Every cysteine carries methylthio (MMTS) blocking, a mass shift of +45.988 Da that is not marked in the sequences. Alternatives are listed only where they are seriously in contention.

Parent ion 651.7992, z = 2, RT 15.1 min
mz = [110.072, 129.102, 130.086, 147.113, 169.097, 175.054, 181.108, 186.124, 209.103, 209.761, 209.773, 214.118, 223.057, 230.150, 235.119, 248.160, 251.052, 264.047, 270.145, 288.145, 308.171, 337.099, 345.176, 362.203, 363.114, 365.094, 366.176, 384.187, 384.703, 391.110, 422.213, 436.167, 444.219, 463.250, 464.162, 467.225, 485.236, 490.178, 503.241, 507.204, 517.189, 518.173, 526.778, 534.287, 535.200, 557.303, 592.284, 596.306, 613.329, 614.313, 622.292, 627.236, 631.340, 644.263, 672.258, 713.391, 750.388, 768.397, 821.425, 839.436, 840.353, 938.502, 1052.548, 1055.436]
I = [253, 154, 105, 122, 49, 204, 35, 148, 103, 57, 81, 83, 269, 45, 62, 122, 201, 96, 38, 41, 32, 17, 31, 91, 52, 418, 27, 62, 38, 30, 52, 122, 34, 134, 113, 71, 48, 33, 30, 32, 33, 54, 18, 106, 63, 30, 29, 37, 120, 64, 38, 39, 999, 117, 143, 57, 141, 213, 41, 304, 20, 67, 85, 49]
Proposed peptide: TCNVAHPATNTK (99%)
PTMs: only the fixed ones
Formula: C52H87N17O18S2
Calculated mass: 1301.5856 Da
Intensity explained: 87%
Bond coverage: 10 of 11
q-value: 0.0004
Measured neutral mass: 1301.584 Da
Peptide ends: one end was not made by the enzyme
Order not fixed by the main ion series: T1-C2
Peaks accounted for: 110.072 immonium H, 129.102 y1-H2O, 130.086 y1-NH3, 147.113 y1, 169.097 PA internal, 181.108 AH-CO internal, 186.124 NV-CO internal, 209.103 AH internal, 214.118 NV internal, 223.057 a2, 230.150 y2-H2O, 235.119 HP internal, 248.160 y2, 251.052 b2, 264.047 CN internal, 270.145 PAT internal, 308.171 VAH internal, 337.099 a3, 345.176 y3-NH3, 362.203 y3, 363.114 CNV internal, 365.094 b3, 384.187 PATN internal, 384.703 y7++, 422.213 NVAH internal, 436.167 a4, 463.250 y4, 464.162 b4, 485.236 PATNT internal, 507.204 a5, 517.189 b5-H2O, 518.173 b5-NH3, 526.778 y10++, 534.287 y5, 535.200 b5, 613.329 y6-H2O, 614.313 y6-NH3, 631.340 y6, 644.263 a6, 672.258 b6, 750.388 y7-H2O, 768.397 y7, 821.425 y8-H2O, 839.436 y8, 840.353 b8, 938.502 y9, 1052.548 y10, 1055.436 b10

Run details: Species listed for the study: Caenorhabditis elegans and Homo sapiens. enzyme=trypsin. Fragmentation mode: HCD.